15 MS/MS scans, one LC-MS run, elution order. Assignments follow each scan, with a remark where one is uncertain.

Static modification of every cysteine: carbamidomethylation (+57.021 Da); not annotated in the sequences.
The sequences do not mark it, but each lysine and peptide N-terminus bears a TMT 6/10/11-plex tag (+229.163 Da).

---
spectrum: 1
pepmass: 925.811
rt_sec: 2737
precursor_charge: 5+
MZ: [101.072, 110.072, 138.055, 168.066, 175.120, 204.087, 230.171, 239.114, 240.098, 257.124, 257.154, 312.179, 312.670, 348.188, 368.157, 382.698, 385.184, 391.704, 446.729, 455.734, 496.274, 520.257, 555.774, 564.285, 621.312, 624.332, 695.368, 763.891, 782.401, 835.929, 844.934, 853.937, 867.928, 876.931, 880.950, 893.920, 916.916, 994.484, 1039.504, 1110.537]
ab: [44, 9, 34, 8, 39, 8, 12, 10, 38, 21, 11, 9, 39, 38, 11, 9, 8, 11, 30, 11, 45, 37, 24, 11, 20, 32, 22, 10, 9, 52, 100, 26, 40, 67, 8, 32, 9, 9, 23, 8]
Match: EHQASQEAQQQQQQQGLSDQDS(+79.97)PDEKERS(+79.97)PEM(+15.99)HR isolated at M+1
Confidence: 0.35
Also possible: EHQASQEAQQQQQQQGLS(+79.97)DQDS(+79.97)PDEKERSPEM(+15.99)HR isolated at M+1 - 0.20; EHQASQEAQQQQQQQGLS(+79.97)DQDSPDEKERS(+79.97)PEM(+15.99)HR isolated at M+1 - 0.15
The fragments leave the site open.
Fragment matches for the first candidate: 175.120: y1; 312.179: y2; 496.274: b2; 624.332: b3; 312.670: b3^2; 695.368: b4; 348.188: b4^2; 782.401: b5; 391.704: b5^2; 455.734: b6^2; 1039.504: b7; 520.257: b7^2; 1110.537: b8; 555.774: b8^2; 621.312: y5-CH4SO; 382.698: b5-H2O^2; 446.729: b6-H2O^2; 257.124: int(QQ); 385.184: int(QQQ); 101.072: imm(Q); 110.072: imm(H); 230.171: cleaved tag

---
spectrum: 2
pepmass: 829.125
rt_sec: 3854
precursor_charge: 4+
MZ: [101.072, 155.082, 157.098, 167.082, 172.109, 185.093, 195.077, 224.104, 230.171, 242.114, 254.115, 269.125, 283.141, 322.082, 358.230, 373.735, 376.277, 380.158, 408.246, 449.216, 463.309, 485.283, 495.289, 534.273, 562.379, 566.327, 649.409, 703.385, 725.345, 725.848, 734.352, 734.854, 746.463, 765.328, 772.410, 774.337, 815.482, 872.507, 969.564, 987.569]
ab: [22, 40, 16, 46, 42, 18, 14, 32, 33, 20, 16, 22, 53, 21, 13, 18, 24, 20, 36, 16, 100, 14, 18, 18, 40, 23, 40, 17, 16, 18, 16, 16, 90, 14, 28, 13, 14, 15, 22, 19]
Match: GAHAHS(+79.97)GPTSAGSSSVPS(+79.97)PGQPGS(+79.97)PSVSK
Confidence: 0.15
Also possible: GAHAHSGPTS(+79.97)AGSSSVPS(+79.97)PGQPGS(+79.97)PSVSK - 0.10; GAHAHSGPTSAGSSS(+79.97)VPS(+79.97)PGQPGS(+79.97)PSVSK - 0.10; GAHAHSGPTSAGSS(+79.97)SVPS(+79.97)PGQPGS(+79.97)PSVSK - 0.10
The fragments leave the site open.
Fragment matches for the first candidate: 376.277: y1; 463.309: y2; 562.379: y3; 649.409: y4; 746.463: y5; 373.735: y5^2; 534.273: y8^2; 358.230: b2; 495.289: b3; 566.327: b4; 703.385: b5; 815.482: y6-H3PO4; 408.246: y6-H3PO4^2; 872.507: y7-H3PO4; 969.564: y8-H3PO4; 485.283: y8-H3PO4^2; 772.410: b6-H3PO4; 155.082: int(GP); 157.098: int(PS-CO); 167.082: int(PS-H2O); 185.093: int(PS); 283.141: int(PGQ); 322.082: int(S(+79.97)GP); 101.072: imm(Q); 230.171: cleaved tag

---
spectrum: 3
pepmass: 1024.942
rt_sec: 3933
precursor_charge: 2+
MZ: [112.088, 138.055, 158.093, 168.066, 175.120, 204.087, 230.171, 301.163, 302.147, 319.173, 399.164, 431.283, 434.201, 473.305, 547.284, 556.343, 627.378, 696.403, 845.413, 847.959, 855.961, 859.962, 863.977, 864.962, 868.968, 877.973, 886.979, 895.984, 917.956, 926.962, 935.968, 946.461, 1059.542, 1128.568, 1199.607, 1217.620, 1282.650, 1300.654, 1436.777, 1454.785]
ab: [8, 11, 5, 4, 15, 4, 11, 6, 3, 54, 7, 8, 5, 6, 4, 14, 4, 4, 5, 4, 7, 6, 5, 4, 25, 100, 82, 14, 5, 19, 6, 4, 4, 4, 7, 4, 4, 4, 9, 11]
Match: SRT(+79.97)AS(+79.97)LTSAAS(+79.97)IDGSR
Confidence: 0.50
Also possible: SRT(+79.97)AS(+79.97)LTS(+79.97)AASIDGSR - 0.30; S(+79.97)RTAS(+79.97)LTSAAS(+79.97)IDGSR - 0.05
The fragments leave the site open.
Fragment matches for the first candidate: 175.120: y1; 319.173: y3; 434.201: y4; 547.284: y5; 473.305: b2; 158.093: y1-NH3; 301.163: y3-H2O; 302.147: y3-NH3; 845.413: y9-H3PO4; 946.461: y10-H3PO4; 1059.542: y11-H3PO4; 556.343: b3-H3PO4; 627.378: b4-H3PO4; 112.088: imm(R-NH3); 230.171: cleaved tag

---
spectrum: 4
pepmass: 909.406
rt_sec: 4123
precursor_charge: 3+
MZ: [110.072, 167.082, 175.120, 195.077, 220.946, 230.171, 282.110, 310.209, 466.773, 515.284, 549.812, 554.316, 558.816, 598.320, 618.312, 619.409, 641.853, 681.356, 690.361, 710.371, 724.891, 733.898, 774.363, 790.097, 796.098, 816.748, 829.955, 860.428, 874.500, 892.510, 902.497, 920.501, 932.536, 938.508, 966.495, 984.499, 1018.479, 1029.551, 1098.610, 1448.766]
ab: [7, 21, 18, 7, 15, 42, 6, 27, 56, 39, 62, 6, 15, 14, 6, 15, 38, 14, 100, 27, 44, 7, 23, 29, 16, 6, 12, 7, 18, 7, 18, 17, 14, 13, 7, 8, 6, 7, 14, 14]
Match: M(+15.99)GPSSS(+79.97)PIPS(+79.97)PSPS(+79.97)PTDSKR
Confidence: 0.50
Also possible: M(+15.99)GPSS(+79.97)SPIPS(+79.97)PSPS(+79.97)PTDSKR - 0.20; M(+15.99)GPSSS(+79.97)PIPS(+79.97)PS(+79.97)PSPTDSKR - 0.05; M(+15.99)GPSSS(+79.97)PIPSPS(+79.97)PS(+79.97)PTDSKR - 0.05
The fragments leave the site open.
Fragment matches for the first candidate: 175.120: y1; 619.409: y3; 310.209: y3^2; 932.536: y6; 466.773: y6^2; 618.312: b4; 1098.610: y8-H3PO4; 549.812: y8-H3PO4^2; 641.853: y10-H3PO4^2; 554.316: b4-CH4SO; 774.363: b6-H3PO4; 984.499: b8-H3PO4; 1018.479: b8-CH4SO; 230.171: cleaved tag

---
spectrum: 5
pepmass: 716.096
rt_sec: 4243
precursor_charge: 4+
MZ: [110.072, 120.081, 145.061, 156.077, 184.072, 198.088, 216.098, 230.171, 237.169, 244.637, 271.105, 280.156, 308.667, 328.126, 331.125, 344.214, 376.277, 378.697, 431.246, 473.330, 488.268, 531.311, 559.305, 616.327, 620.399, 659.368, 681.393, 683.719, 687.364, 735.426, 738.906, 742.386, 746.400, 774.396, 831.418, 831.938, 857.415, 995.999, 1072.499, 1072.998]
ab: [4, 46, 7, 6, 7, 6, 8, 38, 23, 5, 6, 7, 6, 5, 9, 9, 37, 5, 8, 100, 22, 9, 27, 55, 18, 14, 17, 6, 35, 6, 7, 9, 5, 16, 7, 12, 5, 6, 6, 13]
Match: NSGAGASGGS(+79.97)GSGEN(+0.98)GRVVSQDFPK
Confidence: 0.90
Also possible: none close
Fragment matches: 376.277: y1; 473.330: y2; 237.169: y2^2; 620.399: y3; 735.426: y4; 681.393: y10^2; 738.906: y11^2; 831.938: y13^2; 344.214: b1; 431.246: b2; 488.268: b3; 559.305: b4; 616.327: b5; 687.364: b6; 774.396: b7; 831.418: b8; 1072.499: b22-H3PO4^2; 531.311: a4; 659.368: a6; 746.400: a7; 145.061: int(SG); 198.088: int(SQ-H2O); 216.098: int(SQ); 331.125: int(SQD); 120.081: imm(F); 230.171: cleaved tag; 1072.998: b22-H3PO4^2 isotope

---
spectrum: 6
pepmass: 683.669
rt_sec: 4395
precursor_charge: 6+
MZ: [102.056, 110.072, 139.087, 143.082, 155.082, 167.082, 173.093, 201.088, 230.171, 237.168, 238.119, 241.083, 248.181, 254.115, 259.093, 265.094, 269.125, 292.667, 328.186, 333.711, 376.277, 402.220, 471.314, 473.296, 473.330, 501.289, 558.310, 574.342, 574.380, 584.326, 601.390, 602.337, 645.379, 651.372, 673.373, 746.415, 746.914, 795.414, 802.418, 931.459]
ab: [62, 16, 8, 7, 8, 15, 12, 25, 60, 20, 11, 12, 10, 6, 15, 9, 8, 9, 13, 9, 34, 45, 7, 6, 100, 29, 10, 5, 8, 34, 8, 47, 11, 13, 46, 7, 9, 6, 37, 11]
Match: GDVTAEEAAGAS(+79.97)PAKANGQEN(+0.98)GHVRS(+79.97)NGDLTPK
Confidence: 0.35
Also possible: GDVTAEEAAGAS(+79.97)PAKAN(+0.98)GQENGHVRS(+79.97)NGDLTPK - 0.20; GDVTAEEAAGAS(+79.97)PAKANGQENGHVRS(+79.97)NGDLTPK isolated at M+1 - 0.15; GDVTAEEAAGAS(+79.97)PAKANGQENGHVRSNGDLT(+79.97)PK isolated at M+1 - 0.10
Fragment matches for the first candidate: 376.277: y1; 473.330: y2; 237.168: y2^2; 574.380: y3; 402.220: b2; 501.289: b3; 602.337: b4; 673.373: b5; 802.418: b6; 931.459: b7; 746.415: y12-H3PO4^2; 584.326: b4-H2O; 473.296: a3; 574.342: a4; 645.379: a5; 143.082: int(AA); 155.082: int(TA-H2O); 173.093: int(TA); 201.088: int(AE); 241.083: int(EE-H2O); 259.093: int(EE); 102.056: imm(E); 110.072: imm(H); 230.171: cleaved tag; 746.914: y12-H3PO4^2 isotope

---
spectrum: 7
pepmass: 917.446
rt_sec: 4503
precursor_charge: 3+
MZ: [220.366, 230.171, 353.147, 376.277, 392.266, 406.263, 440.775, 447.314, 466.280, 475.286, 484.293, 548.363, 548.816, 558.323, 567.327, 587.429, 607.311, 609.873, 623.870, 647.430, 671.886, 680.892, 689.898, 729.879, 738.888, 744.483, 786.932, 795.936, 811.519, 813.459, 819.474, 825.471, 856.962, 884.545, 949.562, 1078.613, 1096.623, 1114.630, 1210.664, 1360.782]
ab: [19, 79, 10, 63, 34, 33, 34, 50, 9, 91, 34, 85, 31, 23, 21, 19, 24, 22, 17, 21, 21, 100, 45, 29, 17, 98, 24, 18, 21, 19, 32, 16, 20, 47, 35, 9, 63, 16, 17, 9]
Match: KSHS(+79.97)SPS(+79.97)LNPDAS(+79.97)PVTAK
Confidence: 0.60
Also possible: KSHSS(+79.97)PS(+79.97)LNPDAS(+79.97)PVTAK - 0.20; KSHS(+79.97)S(+79.97)PSLNPDAS(+79.97)PVTAK - 0.15
The fragments leave the site open.
Fragment matches for the first candidate: 376.277: y1; 447.314: y2; 548.363: y3; 647.430: y4; 744.483: y5; 587.429: b1; 811.519: b3; 406.263: b3^2; 884.545: y7-H3PO4; 1096.623: y9-H3PO4; 548.816: y9-H3PO4^2; 1210.664: y10-H3PO4; 440.775: b4-H3PO4^2; 484.293: b5-H3PO4^2; 729.879: b9-H3PO4^2; 230.171: cleaved tag

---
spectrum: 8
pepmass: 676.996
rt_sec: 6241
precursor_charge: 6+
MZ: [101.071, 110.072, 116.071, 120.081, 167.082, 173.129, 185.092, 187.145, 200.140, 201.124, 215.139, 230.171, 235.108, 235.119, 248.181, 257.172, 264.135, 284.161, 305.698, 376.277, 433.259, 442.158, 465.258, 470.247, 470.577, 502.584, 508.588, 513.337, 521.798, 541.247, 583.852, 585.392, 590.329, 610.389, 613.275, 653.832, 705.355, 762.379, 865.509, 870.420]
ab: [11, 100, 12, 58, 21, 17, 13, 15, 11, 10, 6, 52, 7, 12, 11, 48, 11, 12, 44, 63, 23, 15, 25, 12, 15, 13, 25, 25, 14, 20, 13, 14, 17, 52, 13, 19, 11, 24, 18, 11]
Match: FRT(+79.97)PSELHN(+0.98)DNFSLSTIAEGSHPNDDPSAPHK
Confidence: 0.70
Also possible: FRT(+79.97)PSELHNDN(+0.98)FSLSTIAEGSHPNDDPSAPHK - 0.10
Fragment matches for the first candidate: 376.277: y1; 513.337: y2; 257.172: y2^2; 610.389: y3; 305.698: y3^2; 865.509: y6; 433.259: y6^2; 653.832: y10^2; 541.247: b11^3; 465.258: b6-H3PO4^2; 521.798: b7-H3PO4^2; 590.329: b8-H3PO4^2; 705.355: b10-H3PO4^2; 762.379: b11-H3PO4^2; 167.082: int(PS-H2O); 173.129: int(SL-CO); 185.092: int(PS); 187.145: int(TI-CO); 201.124: int(SL); 215.139: int(TI); 235.108: int(FS); 235.119: int(HP); 442.158: int(PNDD); 110.072: imm(H); 120.081: imm(F); 230.171: cleaved tag

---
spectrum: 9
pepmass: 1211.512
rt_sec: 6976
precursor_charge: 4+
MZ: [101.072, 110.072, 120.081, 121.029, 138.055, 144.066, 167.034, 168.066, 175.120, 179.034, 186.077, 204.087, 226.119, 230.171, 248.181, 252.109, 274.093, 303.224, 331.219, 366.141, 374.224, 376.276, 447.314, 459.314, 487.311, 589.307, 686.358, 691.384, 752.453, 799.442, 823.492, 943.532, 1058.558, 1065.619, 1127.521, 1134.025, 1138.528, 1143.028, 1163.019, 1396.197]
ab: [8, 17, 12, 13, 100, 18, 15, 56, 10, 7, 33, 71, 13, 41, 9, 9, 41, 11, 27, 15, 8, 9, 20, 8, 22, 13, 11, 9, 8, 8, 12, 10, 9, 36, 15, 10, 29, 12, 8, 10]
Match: unidentified

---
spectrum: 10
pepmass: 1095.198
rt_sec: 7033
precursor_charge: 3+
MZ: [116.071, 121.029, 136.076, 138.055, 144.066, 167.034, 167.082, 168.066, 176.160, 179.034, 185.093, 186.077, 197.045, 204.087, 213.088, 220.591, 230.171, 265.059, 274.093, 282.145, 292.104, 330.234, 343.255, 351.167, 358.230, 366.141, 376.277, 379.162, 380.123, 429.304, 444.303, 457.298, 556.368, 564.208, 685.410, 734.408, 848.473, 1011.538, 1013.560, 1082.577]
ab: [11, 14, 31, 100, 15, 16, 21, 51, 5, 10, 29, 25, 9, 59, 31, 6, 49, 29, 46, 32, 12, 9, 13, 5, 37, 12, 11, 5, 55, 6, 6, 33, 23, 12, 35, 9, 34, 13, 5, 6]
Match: QVVEYYASQGISPGAPRPSTPAMTPSPS(+79.97)P isolated at M+2
Confidence: 0.70
Also possible: QVVEYYASQ(+0.98)GISPGAPRPSTPAMTPSPS(+79.97)P isolated at M+1 - 0.05; QVVEYYASQGISPGAPRPSTPAMT(+79.97)PSPSP isolated at M+2 - 0.05
Fragment matches for the first candidate: 116.071: y1; 380.123: y3; 564.208: y5; 358.230: b1; 457.298: b2; 556.368: b3; 685.410: b4; 848.473: b5; 1011.538: b6; 1082.577: b7; 185.093: y2-H3PO4; 265.059: y2-H2O; 282.145: y3-H3PO4; 330.234: a1; 429.304: a2; 136.076: imm(Y); 230.171: cleaved tag

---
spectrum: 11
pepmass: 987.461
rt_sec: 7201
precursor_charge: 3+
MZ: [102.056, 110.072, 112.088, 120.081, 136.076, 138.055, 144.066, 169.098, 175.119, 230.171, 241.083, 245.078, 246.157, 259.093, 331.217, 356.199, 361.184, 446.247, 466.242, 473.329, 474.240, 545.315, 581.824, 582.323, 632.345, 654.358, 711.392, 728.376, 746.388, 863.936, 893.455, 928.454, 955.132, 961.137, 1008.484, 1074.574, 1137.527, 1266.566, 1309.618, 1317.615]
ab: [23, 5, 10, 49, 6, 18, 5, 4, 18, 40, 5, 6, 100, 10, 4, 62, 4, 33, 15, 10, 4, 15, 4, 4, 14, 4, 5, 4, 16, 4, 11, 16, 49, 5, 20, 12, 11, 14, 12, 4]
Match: TDVSNFDEEFTGEAPTLS(+79.97)PPRDAR
Confidence: 0.90
Also possible: TDVSNFDEEFTGEAPT(+79.97)LSPPRDAR - 0.05
The fragments leave the site open.
Fragment matches for the first candidate: 175.119: y1; 246.157: y2; 361.184: y3; 711.392: y6; 356.199: y6^2; 331.217: b1; 446.247: b2; 545.315: b3; 632.345: b4; 746.388: b5; 893.455: b6; 1008.484: b7; 1137.527: b8; 1266.566: b9; 581.824: y11-H3PO4^2; 728.376: b5-H2O; 169.098: int(AP); 241.083: int(EE-H2O); 245.078: int(DE); 259.093: int(EE); 466.242: int(PPRD); 102.056: imm(E); 112.088: imm(R-NH3); 120.081: imm(F); 230.171: cleaved tag; 582.323: y11-H3PO4^2 isotope

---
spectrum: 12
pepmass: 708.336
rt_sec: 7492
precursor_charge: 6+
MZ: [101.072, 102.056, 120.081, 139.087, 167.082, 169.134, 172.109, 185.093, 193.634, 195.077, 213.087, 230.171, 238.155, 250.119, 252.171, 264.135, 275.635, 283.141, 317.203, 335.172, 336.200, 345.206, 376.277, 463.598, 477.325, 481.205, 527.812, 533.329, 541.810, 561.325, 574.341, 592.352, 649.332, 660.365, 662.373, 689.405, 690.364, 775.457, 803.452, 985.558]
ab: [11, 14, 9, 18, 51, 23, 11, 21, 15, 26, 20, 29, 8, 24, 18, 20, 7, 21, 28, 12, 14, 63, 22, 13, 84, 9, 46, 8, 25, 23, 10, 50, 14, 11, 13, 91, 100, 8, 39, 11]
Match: SPFEIIS(+79.97)PPAS(+79.97)PPEM(+15.99)TGQRVPSAPGQES(+79.97)PVPDTK
Confidence: 0.55
Also possible: SPFEIIS(+79.97)PPASPPEM(+15.99)TGQRVPS(+79.97)APGQES(+79.97)PVPDTK - 0.10; SPFEIIS(+79.97)PPAS(+79.97)PPEM(+15.99)TGQRVPS(+79.97)APGQESPVPDTK - 0.10; SPFEIIS(+79.97)PPASPPEM(+15.99)T(+79.97)GQRVPSAPGQES(+79.97)PVPDTK - 0.05
The fragments leave the site open.
Fragment matches for the first candidate: 376.277: y1; 477.325: y2; 592.352: y3; 689.405: y4; 345.206: y4^2; 317.203: b1; 561.325: b3; 690.364: b4; 803.452: b5; 574.341: y3-H2O; 336.200: y4-H2O^2; 985.558: b7-H3PO4; 533.329: a3; 662.373: a4; 775.457: a5; 167.082: int(PS-H2O); 185.093: int(PS); 213.087: int(PD); 283.141: int(PGQ); 101.072: imm(Q); 102.056: imm(E); 120.081: imm(F); 230.171: cleaved tag

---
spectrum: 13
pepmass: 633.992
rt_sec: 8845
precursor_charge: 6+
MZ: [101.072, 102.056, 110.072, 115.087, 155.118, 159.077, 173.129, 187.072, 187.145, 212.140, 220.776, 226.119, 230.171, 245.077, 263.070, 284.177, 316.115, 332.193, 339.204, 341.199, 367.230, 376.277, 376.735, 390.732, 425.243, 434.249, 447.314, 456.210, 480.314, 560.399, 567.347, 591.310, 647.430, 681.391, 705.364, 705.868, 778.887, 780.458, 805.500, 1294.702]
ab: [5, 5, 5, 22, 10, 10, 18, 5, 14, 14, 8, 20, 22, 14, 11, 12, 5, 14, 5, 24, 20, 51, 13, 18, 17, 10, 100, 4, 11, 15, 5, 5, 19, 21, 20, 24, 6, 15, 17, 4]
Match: HLSNVSSTGS(+79.97)IDM(+15.99)VDSPQLATLADEVSASLAK isolated at M+1
Confidence: 0.30
Also possible: HLSNVSS(+79.97)TGSIDM(+15.99)VDSPQLATLADEVSASLAK isolated at M+1 - 0.25; HLSNVSST(+79.97)GSIDM(+15.99)VDSPQLATLADEVSASLAK isolated at M+1 - 0.20; HLSNVS(+79.97)STGSIDM(+15.99)VDSPQLATLADEVSASLAK isolated at M+1 - 0.15
The fragments leave the site open.
Fragment matches for the first candidate: 376.277: y1; 447.314: y2; 560.399: y3; 647.430: y4; 805.500: y6; 367.230: b1; 480.314: b2; 567.347: b3; 284.177: b3^2; 681.391: b4; 341.199: b4^2; 780.458: b5; 390.732: b5^2; 434.249: b6^2; 332.193: b4-H2O^2; 425.243: b6-H2O^2; 591.310: b10-H3PO4^2; 1294.702: b11-H3PO4; 705.364: b12-H3PO4^2; 778.887: b13-H3PO4^2; 159.077: int(TG); 187.072: int(AD); 226.119: int(PQ); 245.077: int(DE); 263.070: int(DM(+15.99)); 316.115: int(ADE); 339.204: int(PQL); 101.072: imm(Q); 102.056: imm(E); 110.072: imm(H); 230.171: cleaved tag; 705.868: b12-H3PO4^2 isotope

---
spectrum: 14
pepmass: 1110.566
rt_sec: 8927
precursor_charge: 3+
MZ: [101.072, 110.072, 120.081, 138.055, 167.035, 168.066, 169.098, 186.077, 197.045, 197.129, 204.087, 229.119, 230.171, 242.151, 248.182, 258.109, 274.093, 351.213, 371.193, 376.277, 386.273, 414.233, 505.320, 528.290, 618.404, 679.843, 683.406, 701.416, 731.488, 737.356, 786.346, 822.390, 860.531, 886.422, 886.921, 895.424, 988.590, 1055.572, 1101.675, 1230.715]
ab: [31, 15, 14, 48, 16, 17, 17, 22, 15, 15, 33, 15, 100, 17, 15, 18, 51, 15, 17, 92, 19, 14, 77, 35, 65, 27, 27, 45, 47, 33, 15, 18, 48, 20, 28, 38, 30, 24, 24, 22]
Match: RLSN(+0.98)GS(+79.97)IDSTDDTSQIVELQELLEK
Confidence: 0.90
Also possible: none close
Fragment matches: 376.277: y1; 505.320: y2; 618.404: y3; 731.488: y4; 860.531: y5; 988.590: y6; 1101.675: y7; 1230.715: y8; 386.273: b1; 701.416: b4; 351.213: b4^2; 786.346: b12^2; 683.406: b4-H2O; 414.233: b6-H3PO4^2; 1055.572: b8-H3PO4; 528.290: b8-H3PO4^2; 679.843: b11-H3PO4^2; 737.356: b12-H3PO4^2; 895.424: b15-H3PO4^2; 229.119: int(ID); 242.151: int(QI); 258.109: int(QE); 371.193: int(ELQ); 101.072: imm(Q); 230.171: cleaved tag

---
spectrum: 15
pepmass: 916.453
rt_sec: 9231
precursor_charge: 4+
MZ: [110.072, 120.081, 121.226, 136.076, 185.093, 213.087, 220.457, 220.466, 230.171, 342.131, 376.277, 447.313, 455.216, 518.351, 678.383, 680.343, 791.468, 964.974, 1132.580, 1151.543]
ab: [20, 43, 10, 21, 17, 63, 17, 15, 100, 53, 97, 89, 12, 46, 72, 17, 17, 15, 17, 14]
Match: SYAEIEQT(+79.97)ITLDHSEGFSVLPDELCAAK isolated at M+1
Confidence: 0.35
Also possible: SYAEIEQTITLDHS(+79.97)EGFSVLPDELCAAK isolated at M+1 - 0.25; SYAEIEQTIT(+79.97)LDHSEGFSVLPDELCAAK isolated at M+1 - 0.15; SYAEIEQTITLDHSEGFS(+79.97)VLPDELCAAK isolated at M+1 - 0.10
The fragments leave the site open.
Fragment matches for the first candidate: 376.277: y1; 447.313: y2; 518.351: y3; 678.383: y4; 791.468: y5; 1132.580: y8; 680.343: b4; 964.974: b15-H3PO4^2; 185.093: int(PD-CO); 213.087: int(PD); 342.131: int(PDE); 455.216: int(LPDE); 110.072: imm(H); 120.081: imm(F); 136.076: imm(Y); 230.171: cleaved tag

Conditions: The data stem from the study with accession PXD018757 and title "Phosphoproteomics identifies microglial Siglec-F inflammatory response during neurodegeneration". The material is from Mus musculus. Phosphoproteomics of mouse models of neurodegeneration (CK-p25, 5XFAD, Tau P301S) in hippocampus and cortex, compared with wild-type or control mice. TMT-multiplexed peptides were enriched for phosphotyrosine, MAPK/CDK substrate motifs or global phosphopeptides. Sample details: method: TMT labelled, phosphopeptide enrichment, LC-MS/MS. The proteins underwent trypsin digestion. The data were collected using HCD fragmentation.